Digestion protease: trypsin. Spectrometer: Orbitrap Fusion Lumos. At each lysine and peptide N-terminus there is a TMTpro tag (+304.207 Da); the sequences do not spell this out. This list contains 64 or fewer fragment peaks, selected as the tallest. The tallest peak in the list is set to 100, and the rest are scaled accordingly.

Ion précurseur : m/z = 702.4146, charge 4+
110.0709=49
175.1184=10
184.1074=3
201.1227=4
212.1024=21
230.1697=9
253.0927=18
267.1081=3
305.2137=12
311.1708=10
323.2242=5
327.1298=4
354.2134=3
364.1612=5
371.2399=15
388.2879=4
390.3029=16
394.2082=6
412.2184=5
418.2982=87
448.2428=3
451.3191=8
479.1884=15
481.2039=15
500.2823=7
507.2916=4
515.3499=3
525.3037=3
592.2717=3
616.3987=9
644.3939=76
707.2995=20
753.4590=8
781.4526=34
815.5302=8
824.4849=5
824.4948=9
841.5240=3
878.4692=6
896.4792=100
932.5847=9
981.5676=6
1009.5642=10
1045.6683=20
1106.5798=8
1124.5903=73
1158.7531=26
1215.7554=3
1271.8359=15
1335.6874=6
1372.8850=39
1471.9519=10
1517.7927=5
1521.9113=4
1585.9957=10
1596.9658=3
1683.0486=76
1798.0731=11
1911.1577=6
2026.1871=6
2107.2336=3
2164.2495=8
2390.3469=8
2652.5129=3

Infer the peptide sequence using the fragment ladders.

Charge 4+ and m/z 702.4146 put the neutral mass of the precursor at 2805.629 Da.

Here is the y series, read from the C-terminus and starting from water plus a proton (19.018):
y1 175.1184: +156.1006 = R
y3 371.2399: +196.1215 = a mass that would fit P + V
y4 500.2823: +129.0424 = E
y5 932.5847: +432.3024 = K(+304.21)
y6 1045.6683: +113.0836 = L/I
y7 1158.7531: +113.0848 = L/I
y8 1271.8359: +113.0828 = L/I
y9 1372.8850: +101.0491 = T
y10 1471.9519: +99.0669 = V
y11 1585.9957: +114.0438 = N
y12 1683.0486: +97.0529 = P
y13 1798.0731: +115.0245 = D
y14 1911.1577: +113.0846 = L/I
y15 2026.1871: +115.0294 = D
Interval from the last y ion to the full peptide (MH+): 780.45 = an unread stretch

b series, N-terminal residue first, counted from a proton (1.007):
b1 418.2982: +417.2909 = L/I with the terminal +304.21
b2 515.3499: +97.0517 = P
b3 644.3939: +129.0440 = E
b4 781.4526: +137.0587 = H
b5 896.4792: +115.0266 = D
b6 1009.5642: +113.0850 = L/I
b7 1124.5903: +115.0261 = D
b9 1335.6874: +211.0971 = a mass that would fit N + P

Putting the steps together: LPEHDLDPNVTLLLKE<196.1215>R. This is not a full sequence. L is written for L/I.

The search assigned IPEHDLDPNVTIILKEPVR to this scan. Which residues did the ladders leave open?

PV accounts for the 196.1215 gap (calc. 196.121).
The peptide's calculated mass is 2805.625 Da.

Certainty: near certain, 99%
Fragment ions:
175.1184: y1 +R
371.2399: y3 +PV
500.2823: y4 +E
932.5847: y5 +K
1045.6683: y6 +L
1158.7531: y7 +I
1271.8359: y8 +I
1372.8850: y9 +T
1471.9519: y10 +V
1585.9957: y11 +N
1683.0486: y12 +P
1798.0731: y13 +D
1911.1577: y14 +L
2026.1871: y15 +D
418.2982: b1 +I
515.3499: b2 +P
644.3939: b3 +E
781.4526: b4 +H
896.4792: b5 +D
1009.5642: b6 +L
1124.5903: b7 +D
1335.6874: b9 +PN
354.2134: y3-NH3
878.4692: b5-H2O
1106.5798: b7-H2O
1517.7927: b11-H2O
390.3029: a1
616.3987: a3
753.4590: a4
981.5676: a6
184.1074: int(PN-CO)
201.1227: int(VT)
212.1024: int(PN)
253.0927: int(HD)
267.1081: int(EH)
311.1708: int(PNV)
327.1298: int(DPN)
364.1612: int(PEH)
412.2184: int(PNVT)
479.1884: int(PEHD)
481.2039: int(HDLD)
525.3037: int(PNVTI)
592.2717: int(PEHDL)
707.2995: int(PEHDLD)
110.0709: Imm-H
305.2137: tag ion